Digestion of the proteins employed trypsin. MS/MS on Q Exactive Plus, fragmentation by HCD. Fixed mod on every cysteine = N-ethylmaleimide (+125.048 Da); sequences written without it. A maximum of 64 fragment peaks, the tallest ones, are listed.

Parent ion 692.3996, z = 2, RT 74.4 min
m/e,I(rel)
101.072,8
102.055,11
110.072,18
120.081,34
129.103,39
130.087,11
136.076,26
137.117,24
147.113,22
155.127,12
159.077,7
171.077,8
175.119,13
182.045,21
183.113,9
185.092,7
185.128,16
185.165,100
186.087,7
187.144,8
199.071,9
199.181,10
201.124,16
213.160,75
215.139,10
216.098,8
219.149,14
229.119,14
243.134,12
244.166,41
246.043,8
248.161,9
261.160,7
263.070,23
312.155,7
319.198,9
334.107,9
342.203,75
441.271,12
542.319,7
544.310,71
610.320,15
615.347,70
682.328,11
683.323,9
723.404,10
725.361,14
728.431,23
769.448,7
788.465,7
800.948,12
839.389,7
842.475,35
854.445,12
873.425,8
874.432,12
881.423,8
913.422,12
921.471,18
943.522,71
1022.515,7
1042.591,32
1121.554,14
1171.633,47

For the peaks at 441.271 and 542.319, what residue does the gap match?
The gap equals 101.048 and corresponds to threonine (T), which has a residue mass of 101.048.

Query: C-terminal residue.
Lysine, written K.

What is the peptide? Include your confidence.
VIQ[+0.9840]VTNIAPQATK
Match confidence: confident

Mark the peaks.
{"147.113": "y1", "248.161": "y2", "319.198": "y3", "544.310": "y5", "615.347": "y6", "728.431": "y7", "842.475": "y8", "943.522": "y9", "1042.591": "y10", "1171.633": "y11", "213.160": "b2", "342.203": "b3", "441.271": "b4", "542.319": "b5", "769.448": "b7", "129.103": "y1-18", "130.087": "y1-17", "185.165": "a2", "183.113": "internal-VT-18", "185.128": "internal-IA", "201.124": "internal-VT", "215.139": "internal-IQ[+0.9840]-28", "216.098": "internal-TN", "229.119": "internal-Q[+0.9840]V", "243.134": "internal-IQ[+0.9840]", "101.072": "imm(Q)"}